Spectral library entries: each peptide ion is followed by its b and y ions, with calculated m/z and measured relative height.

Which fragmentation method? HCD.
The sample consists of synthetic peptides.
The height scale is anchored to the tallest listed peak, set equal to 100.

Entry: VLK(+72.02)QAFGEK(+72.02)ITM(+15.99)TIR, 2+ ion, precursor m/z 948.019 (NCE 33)
[
Masse 175.12 Int. 30 = y(1)
Masse 213.16 Int. 16 = b(2)
Masse 288.20 Int. 14 = y(2)
Masse 389.25 Int. 13 = y(3)
Masse 413.28 Int. 70 = b(3)
Masse 536.29 Int. 11 = y(4)
Masse 541.33 Int. 10 = b(4)
Masse 612.37 Int. 18 = b(5)
Masse 637.33 Int. 32 = y(5)
Masse 750.42 Int. 28 = y(6)
Masse 950.53 Int. 26 = y(7)
Masse 1079.58 Int. 17 = y(8)
Masse 1136.60 Int. 100 = y(9)
Masse 1283.67 Int. 87 = y(10)
Masse 1354.70 Int. 77 = y(11)
Masse 1482.76 Int. 44 = y(12)
Masse 1682.88 Int. 8 = y(13)
]

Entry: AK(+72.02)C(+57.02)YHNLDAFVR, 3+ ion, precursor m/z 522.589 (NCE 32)
[
Masse 175.12 Int. 100 = y(1)
Masse 272.16 Int. 35 = b(2)
Masse 274.19 Int. 9 = y(2)
Masse 304.16 Int. 30 = y(5)++
Masse 421.26 Int. 20 = y(3)
Masse 486.26 Int. 33 = y(8)++
Masse 492.29 Int. 31 = y(4)
Masse 567.79 Int. 10 = y(9)++
Masse 607.32 Int. 29 = y(5)
Masse 720.40 Int. 15 = y(6)
Masse 732.31 Int. 1 = b(5)
Masse 834.45 Int. 30 = y(7)
Masse 971.51 Int. 5 = y(8)
Masse 1134.57 Int. 1 = y(9)
]

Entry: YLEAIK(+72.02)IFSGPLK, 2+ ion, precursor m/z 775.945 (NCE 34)
[
Masse 147.11 Int. 21 = y(1)
Masse 260.20 Int. 7 = y(2)
Masse 277.15 Int. 73 = b(2)
Masse 357.25 Int. 20 = y(3)
Masse 406.20 Int. 33 = b(3)
Masse 414.27 Int. 43 = y(4)
Masse 477.23 Int. 34 = b(4)
Masse 501.30 Int. 52 = y(5)
Masse 537.83 Int. 4 = y(9)++
Masse 590.32 Int. 5 = b(5)
Masse 648.37 Int. 74 = y(6)
Masse 761.46 Int. 64 = y(7)
Masse 790.43 Int. 5 = b(6)
Masse 961.57 Int. 100 = y(8)
Masse 1074.66 Int. 43 = y(9)
Masse 1145.69 Int. 50 = y(10)
Masse 1274.74 Int. 67 = y(11)
Masse 1387.82 Int. 6 = y(12)
]

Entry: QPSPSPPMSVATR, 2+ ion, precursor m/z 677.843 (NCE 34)
[
Masse 175.12 Int. 100 = y(1)
Masse 226.12 Int. 6 = b(2)
Masse 313.15 Int. 4 = b(3)
Masse 691.34 Int. 7 = b(7)
Masse 761.40 Int. 4 = y(7)
Masse 822.38 Int. 6 = b(8)
Masse 909.41 Int. 12 = b(9)
]

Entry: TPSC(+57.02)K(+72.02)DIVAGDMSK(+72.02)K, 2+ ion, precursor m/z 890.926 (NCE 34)
[
Masse 147.11 Int. 19 = y(1)
Masse 199.11 Int. 30 = b(2)
Masse 286.14 Int. 14 = b(3)
Masse 347.23 Int. 45 = y(2)
Masse 434.26 Int. 42 = y(3)
Masse 454.23 Int. 6 = y(8)++
Masse 565.30 Int. 42 = y(4)
Masse 646.29 Int. 8 = b(5)
Masse 680.33 Int. 11 = y(5)
Masse 737.35 Int. 64 = y(6)
Masse 808.39 Int. 100 = y(7)
Masse 907.46 Int. 78 = y(8)
Masse 1020.54 Int. 33 = y(9)
Masse 1101.52 Int. 3 = b(10)
Masse 1135.57 Int. 61 = y(10)
Masse 1335.68 Int. 34 = y(11)
]

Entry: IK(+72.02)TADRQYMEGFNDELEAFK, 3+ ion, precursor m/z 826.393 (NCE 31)
[
Masse 147.11 Int. 58 = y(1)
Masse 183.11 Int. 4 = y(3)++
Masse 294.18 Int. 25 = y(2)
Masse 304.18 Int. 2 = y(5)++
Masse 314.21 Int. 69 = b(2)
Masse 365.22 Int. 41 = y(3)
Masse 415.26 Int. 16 = b(3)
Masse 426.21 Int. 24 = y(7)++
Masse 443.24 Int. 28 = b(7)++
Masse 486.29 Int. 2 = b(4)
Masse 494.26 Int. 20 = y(4)
Masse 524.77 Int. 39 = b(8)++
Masse 556.77 Int. 1 = y(9)++
Masse 601.32 Int. 23 = b(5)
Masse 607.34 Int. 11 = y(5)
Masse 683.33 Int. 15 = b(11)++
Masse 736.39 Int. 26 = y(6)
Masse 756.86 Int. 5 = b(12)++
Masse 757.42 Int. 15 = b(6)
Masse 796.85 Int. 19 = y(13)++
Masse 851.41 Int. 26 = y(7)
Masse 885.48 Int. 11 = b(7)
Masse 965.46 Int. 30 = y(8)
Masse 992.46 Int. 2 = b(16)++
Masse 996.44 Int. 16 = y(16)++
Masse 1048.54 Int. 38 = b(8)
Masse 1082.49 Int. 100 = y(18)++
Masse 1112.53 Int. 10 = y(9)
Masse 1166.03 Int. 5 = b(19)++
Masse 1169.55 Int. 32 = y(10)
Masse 1179.58 Int. 34 = b(9)
Masse 1182.54 Int. 21 = y(19)++
Masse 1298.59 Int. 30 = y(11)
Masse 1308.63 Int. 14 = b(10)
Masse 1365.65 Int. 1 = b(11)
Masse 1512.72 Int. 2 = b(12)
Masse 1592.69 Int. 2 = y(13)
]